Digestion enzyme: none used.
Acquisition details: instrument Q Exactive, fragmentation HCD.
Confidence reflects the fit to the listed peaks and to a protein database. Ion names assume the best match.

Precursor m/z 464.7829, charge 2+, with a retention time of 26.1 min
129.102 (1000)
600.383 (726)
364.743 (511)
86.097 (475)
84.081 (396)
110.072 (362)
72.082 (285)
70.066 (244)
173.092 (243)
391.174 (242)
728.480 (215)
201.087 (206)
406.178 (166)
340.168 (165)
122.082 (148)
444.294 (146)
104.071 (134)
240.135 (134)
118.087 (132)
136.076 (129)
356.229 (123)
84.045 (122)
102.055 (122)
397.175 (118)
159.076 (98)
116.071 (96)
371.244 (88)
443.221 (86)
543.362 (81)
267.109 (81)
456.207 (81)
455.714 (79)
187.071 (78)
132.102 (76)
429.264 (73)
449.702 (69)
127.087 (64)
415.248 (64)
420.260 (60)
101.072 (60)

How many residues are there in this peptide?
9 residues in total.

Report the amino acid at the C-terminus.
Valine (V).

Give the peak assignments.
72.082 -> imm(V), 84.045 -> imm(E-H2O), 84.081 -> imm(K-NH3), 102.055 -> imm(E), 118.087 -> y1, 173.092 -> a2, 201.087 -> b2, 356.229 -> y3-NH3, 364.743 -> y7^2+, 420.260 -> y8-H2O^2+, 429.264 -> y8^2+, 444.294 -> y4, 543.362 -> y5, 600.383 -> y6, 728.480 -> y7

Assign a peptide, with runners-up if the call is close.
{"AEKGVARVV": "very high, 99%"}